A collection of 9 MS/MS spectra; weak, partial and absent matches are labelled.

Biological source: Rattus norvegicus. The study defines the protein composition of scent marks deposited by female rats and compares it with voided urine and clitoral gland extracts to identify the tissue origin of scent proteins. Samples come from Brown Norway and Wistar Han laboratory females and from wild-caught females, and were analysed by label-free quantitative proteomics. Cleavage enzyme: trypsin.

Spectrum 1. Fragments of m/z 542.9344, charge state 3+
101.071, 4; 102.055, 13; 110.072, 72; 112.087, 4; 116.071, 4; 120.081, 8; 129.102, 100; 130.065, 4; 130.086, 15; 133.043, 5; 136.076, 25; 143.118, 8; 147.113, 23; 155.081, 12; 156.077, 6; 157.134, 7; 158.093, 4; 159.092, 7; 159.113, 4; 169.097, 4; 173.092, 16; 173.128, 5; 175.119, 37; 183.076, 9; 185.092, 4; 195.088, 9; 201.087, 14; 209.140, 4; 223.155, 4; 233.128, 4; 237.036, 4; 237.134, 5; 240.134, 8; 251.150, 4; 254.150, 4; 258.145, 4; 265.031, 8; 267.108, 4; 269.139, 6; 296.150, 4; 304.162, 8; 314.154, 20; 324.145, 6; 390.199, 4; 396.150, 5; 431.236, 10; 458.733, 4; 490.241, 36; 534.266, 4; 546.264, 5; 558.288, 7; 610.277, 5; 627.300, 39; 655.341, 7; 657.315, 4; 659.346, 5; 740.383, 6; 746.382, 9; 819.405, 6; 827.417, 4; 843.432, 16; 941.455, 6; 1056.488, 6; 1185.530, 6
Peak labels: 110.07 is H immonium, 627.30 is y4, 175.12 is y1, 490.24 is y3, 314.15 is y4^2, 173.09 is a2, 201.09 is b2, 102.06 is a1, 183.08 is b2-H2O, 304.16 is y2, 240.13 is internal KE-H2O, 159.09 is W immonium, 1185.53 is y9, 324.15 is internal HW, 740.38 is y5, 1056.49 is y8, 941.46 is y7, 610.28 is y4-NH3, 296.15 is internal HW-CO, 112.09 is R-NH3 immonium, 158.09 is y1-NH3, 258.15 is internal KE, 657.32 is y10^2, 223.16 is internal IH-CO, 251.15 is internal IH, 827.42 is y6
Rank 1: EAIKEDNSIHWER
Match confidence: 99%
Next best: none close
Error: +1.0 ppm | Observed mass: 1625.781 Da | Residues whose order the peaks leave open: E1-A2

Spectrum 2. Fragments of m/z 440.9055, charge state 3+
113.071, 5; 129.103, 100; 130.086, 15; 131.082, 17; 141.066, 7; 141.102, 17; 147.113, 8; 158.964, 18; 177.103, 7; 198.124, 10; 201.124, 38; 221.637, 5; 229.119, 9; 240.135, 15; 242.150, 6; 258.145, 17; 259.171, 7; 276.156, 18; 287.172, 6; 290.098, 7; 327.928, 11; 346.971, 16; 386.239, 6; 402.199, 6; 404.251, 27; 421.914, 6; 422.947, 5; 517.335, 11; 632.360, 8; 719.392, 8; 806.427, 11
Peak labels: 129.10 is y1-H2O, 404.25 is y3, 276.16 is y2, 258.15 is b4^2, 131.08 is a1, 130.09 is y1-NH3, 806.43 is y7, 517.34 is y4, 147.11 is y1, 719.39 is y6, 632.36 is y5, 290.10 is internal SSD, 259.17 is y4^2, 386.24 is y3-H2O, 287.17 is b2, 402.20 is b3
Rank 1: [+57.0215]-TKDLSSDIKEK
Match confidence: 70%
Next best: none close
Observed mass: 1319.695 Da

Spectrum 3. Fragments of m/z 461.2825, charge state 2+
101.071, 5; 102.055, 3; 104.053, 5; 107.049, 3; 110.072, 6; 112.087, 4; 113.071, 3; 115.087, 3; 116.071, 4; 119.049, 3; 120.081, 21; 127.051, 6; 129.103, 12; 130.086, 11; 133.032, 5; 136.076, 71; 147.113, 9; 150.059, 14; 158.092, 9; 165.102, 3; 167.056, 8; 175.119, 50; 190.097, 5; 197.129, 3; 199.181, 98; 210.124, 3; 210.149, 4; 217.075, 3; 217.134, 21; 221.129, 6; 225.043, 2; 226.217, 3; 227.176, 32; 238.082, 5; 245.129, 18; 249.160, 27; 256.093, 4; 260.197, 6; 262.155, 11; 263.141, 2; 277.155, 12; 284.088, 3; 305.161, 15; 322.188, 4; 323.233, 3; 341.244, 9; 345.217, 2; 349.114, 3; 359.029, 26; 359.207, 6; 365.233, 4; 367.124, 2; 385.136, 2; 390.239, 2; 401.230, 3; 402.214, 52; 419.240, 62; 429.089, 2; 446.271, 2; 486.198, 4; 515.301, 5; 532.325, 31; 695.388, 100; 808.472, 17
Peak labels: 695.39 is y5, 199.18 is a2, 136.08 is Y immonium, 419.24 is y3, 402.21 is y3-NH3, 175.12 is y1, 227.18 is b2, 532.33 is y4, 249.16 is internal LY-CO, 120.08 is F immonium, 217.13 is internal PF-CO, 245.13 is internal PF, 808.47 is y6, 305.16 is y2-NH3, 277.16 is internal LY, 158.09 is y1-NH3, 515.30 is y4-NH3, 322.19 is y2, 112.09 is R-NH3 immonium, 401.23 is y3-H2O, 390.24 is b3
Rank 1: LLYLPFR
Match confidence: 99%
Next best: none close
Error: +2.2 ppm | Observed mass: 920.550 Da | Residues whose order the peaks leave open: none

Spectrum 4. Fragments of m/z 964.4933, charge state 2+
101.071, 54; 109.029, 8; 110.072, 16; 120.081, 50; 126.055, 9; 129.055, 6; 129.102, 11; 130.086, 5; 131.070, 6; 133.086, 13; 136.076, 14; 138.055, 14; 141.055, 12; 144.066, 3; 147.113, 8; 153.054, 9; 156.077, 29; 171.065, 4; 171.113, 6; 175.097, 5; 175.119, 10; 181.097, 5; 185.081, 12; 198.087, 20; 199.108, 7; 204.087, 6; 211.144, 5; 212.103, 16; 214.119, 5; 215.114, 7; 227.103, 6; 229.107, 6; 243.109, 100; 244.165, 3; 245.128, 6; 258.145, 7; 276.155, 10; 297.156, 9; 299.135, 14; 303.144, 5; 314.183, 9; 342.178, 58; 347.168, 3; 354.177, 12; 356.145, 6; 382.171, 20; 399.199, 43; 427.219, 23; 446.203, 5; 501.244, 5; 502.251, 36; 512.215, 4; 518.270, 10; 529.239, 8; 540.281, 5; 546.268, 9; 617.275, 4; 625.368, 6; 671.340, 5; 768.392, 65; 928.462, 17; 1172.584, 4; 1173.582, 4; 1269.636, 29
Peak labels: 243.11 is b2, 342.18 is b3, 101.07 is a1, 120.08 is F immonium, 399.20 is b4, 502.25 is y4, 1269.64 is y11, 427.22 is internal PTLD, 382.17 is b4-NH3, 928.46 is y8, 129.10 is y1-H2O, 518.27 is a5, 276.16 is y2, 314.18 is a3, 546.27 is b5, 529.24 is b5-NH3, 147.11 is y1, 199.11 is internal PT, 215.11 is a2, 258.15 is y2-H2O, 171.11 is internal PT-CO, 356.15 is internal PEE, 227.10 is internal PE, 245.13 is internal PF, 130.09 is y1-NH3, 181.10 is internal PT-H2O, 671.34 is internal PFPTLD, 214.12 is internal NV, 211.14 is internal LP, 540.28 is internal PPFPT, 617.28 is y5, 1173.58 is y10 isotope, 1172.58 is y10
Rank 1: [+57.0215]-ANVGFLPPFPTLDPEEK
Match confidence: 70%
Next best: none close
Observed mass: 1926.972 Da

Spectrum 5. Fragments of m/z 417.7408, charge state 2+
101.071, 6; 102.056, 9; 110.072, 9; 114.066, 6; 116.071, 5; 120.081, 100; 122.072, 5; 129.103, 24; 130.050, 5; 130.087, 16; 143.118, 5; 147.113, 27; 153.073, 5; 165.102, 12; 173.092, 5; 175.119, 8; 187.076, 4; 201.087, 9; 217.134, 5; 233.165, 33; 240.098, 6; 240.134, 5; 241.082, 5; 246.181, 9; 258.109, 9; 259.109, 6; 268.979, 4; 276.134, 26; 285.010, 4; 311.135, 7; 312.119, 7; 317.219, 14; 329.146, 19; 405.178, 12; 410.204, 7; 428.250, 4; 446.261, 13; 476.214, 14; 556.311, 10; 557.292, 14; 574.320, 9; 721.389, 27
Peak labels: 120.08 is F immonium, 233.17 is a2, 147.11 is y1, 721.39 is y6, 276.13 is internal FQ, 129.10 is y1-H2O, 329.15 is internal QQ[+0.9840]A, 130.09 is y1-NH3, 476.21 is internal FQQ[+0.9840]A, 557.29 is y5-NH3, 317.22 is y3, 446.26 is y4, 405.18 is internal FQQ[+0.9840], 574.32 is y5, 246.18 is y2, 201.09 is internal Q[+0.9840]A, 258.11 is internal QQ[+0.9840], 101.07 is Q immonium, 173.09 is internal Q[+0.9840]A-CO, 428.25 is y4-H2O
Rank 1: IFQQ[+0.9840]AVK
Match confidence: 98%
Next best: none close
Error: +2.8 ppm | Observed mass: 833.467 Da | Residues whose order the peaks leave open: none

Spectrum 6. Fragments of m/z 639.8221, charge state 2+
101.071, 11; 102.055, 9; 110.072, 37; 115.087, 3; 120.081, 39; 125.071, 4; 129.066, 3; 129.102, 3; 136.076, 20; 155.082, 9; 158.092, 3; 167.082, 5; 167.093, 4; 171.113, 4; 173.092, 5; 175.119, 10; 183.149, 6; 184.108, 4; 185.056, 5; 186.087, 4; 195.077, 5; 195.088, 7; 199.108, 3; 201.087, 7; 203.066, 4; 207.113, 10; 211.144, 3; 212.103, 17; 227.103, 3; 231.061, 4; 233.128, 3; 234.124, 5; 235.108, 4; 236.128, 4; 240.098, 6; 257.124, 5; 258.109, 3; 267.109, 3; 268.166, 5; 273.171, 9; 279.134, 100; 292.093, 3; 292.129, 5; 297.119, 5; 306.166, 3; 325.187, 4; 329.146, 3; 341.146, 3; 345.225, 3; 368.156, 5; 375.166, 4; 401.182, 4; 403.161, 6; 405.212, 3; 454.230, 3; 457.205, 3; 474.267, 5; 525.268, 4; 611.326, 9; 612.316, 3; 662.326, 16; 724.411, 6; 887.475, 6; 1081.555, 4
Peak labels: 279.13 is y2, 136.08 is Y immonium, 101.07 is Q immonium, 102.06 is E immonium, 201.09 is b2, 173.09 is a2, 292.13 is internal GAY, 268.17 is internal LGP, 257.12 is internal QGA, 368.16 is b4-H2O, 457.21 is b5, 329.15 is b3, 405.21 is internal GAYL
Rank 1: AEQGAYLGPLPY
Match confidence: 25%
Next best: none close
Observed mass: 1277.630 Da

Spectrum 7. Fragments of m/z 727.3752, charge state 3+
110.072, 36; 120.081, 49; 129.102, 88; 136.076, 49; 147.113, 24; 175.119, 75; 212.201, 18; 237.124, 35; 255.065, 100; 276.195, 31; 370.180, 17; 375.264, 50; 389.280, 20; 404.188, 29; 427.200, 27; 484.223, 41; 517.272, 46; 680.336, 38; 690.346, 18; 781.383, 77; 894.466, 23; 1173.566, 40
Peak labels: 781.38 is y6, 175.12 is y1, 136.08 is Y immonium, 120.08 is F immonium, 517.27 is y4, 484.22 is b5, 1173.57 is b11, 680.34 is y5, 404.19 is y3, 427.20 is b4, 894.47 is y7, 370.18 is b3
Rank 1: C[+39.9949]LLGGLGFKEDIITYLNDR
Match confidence: 70%
Next best: none close
Observed mass: 2179.104 Da

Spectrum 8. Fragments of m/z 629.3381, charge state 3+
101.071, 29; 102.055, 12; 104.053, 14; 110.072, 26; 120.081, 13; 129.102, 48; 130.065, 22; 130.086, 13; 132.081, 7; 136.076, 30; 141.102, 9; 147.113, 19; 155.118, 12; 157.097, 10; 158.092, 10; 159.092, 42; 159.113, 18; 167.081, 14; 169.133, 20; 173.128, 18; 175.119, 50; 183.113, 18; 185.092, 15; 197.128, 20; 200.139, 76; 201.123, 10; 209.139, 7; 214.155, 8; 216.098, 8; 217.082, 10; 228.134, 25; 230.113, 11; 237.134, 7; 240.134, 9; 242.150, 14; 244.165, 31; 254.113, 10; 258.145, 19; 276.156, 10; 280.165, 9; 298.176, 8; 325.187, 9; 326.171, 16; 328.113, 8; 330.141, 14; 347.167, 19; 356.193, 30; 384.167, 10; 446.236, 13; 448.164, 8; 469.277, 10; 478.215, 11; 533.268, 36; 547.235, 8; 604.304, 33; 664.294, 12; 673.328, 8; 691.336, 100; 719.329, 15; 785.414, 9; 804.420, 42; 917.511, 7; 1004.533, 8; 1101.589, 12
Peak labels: 691.34 is y7, 200.14 is a2, 175.12 is y1, 129.10 is internal VG-CO, 804.42 is y8, 533.27 is y5, 604.30 is y6, 356.19 is b3, 101.07 is Q immonium, 228.13 is b2, 347.17 is y3, 258.15 is internal ASV, 183.11 is internal SL-H2O, 173.13 is internal SL-CO, 185.09 is internal SP, 330.14 is y3-NH3, 167.08 is internal SP-H2O, 242.15 is internal IQ, 446.24 is y4, 1101.59 is y11, 230.11 is internal TQ, 201.12 is internal SL, 157.10 is internal VG, 469.28 is b4, 158.09 is y1-NH3, 280.17 is internal PSL-H2O, 240.13 is internal ASV-H2O, 785.41 is b7, 298.18 is internal PSL, 214.16 is internal IQ-CO, 673.33 is y7-H2O, 1004.53 is y10, 216.10 is internal QS, 917.51 is y9
Rank 1: NIQLTQSPSLLSASVGDR
Match confidence: 99%
Next best: none close
Error: +1.0 ppm | Observed mass: 1884.992 Da | Residues whose order the peaks leave open: N1-I2, T5-S7, G16-D17

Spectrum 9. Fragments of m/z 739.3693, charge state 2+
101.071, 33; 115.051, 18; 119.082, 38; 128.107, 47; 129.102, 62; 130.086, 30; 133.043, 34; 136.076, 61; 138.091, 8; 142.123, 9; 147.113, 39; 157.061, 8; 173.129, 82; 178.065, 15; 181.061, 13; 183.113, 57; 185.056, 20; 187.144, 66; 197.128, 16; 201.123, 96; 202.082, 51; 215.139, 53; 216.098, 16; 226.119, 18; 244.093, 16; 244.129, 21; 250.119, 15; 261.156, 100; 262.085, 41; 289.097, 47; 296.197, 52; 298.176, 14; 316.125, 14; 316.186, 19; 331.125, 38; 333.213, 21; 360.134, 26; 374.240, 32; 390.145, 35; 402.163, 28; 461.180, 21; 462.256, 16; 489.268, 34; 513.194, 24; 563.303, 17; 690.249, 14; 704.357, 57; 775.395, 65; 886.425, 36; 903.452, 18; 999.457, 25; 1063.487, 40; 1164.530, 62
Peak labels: 261.16 is y2, 201.12 is b2, 173.13 is a2, 187.14 is internal TI-CO, 775.40 is y7, 129.10 is y1-H2O, 1164.53 is y10, 183.11 is b2-H2O, 704.36 is y6, 215.14 is internal TI, 296.20 is b3-H2O, 289.10 is internal C[+57.0215]Q, 262.09 is internal TC[+57.0215], 1063.49 is y9, 147.11 is y1, 331.13 is internal SQN[+0.9840], 886.43 is y8-NH3, 390.15 is internal TC[+57.0215]Q, 489.27 is y4, 133.04 is C(cam) immonium, 101.07 is Q immonium, 374.24 is y3, 130.09 is y1-NH3, 402.16 is internal ASQN[+0.9840], 360.13 is internal C[+57.0215]QA, 461.18 is internal TC[+57.0215]QA, 244.13 is y2-NH3, 316.19 is internal TIT, 903.45 is y8, 216.10 is internal SQ, 244.09 is internal QN[+0.9840], 197.13 is internal TI-H2O, 298.18 is internal TIT-H2O
Rank 1: VTITC[+57.0215]QASQN[+0.9840]INK
Match confidence: 95%
Next best: VTITC[+57.0215]QASQ[+0.9840]NINK (confidence 5%)
The peaks do not settle the modification site.
Error: -0.1 ppm | Observed mass: 1476.724 Da | Residues whose order the peaks leave open: V1-T2, S8-Q9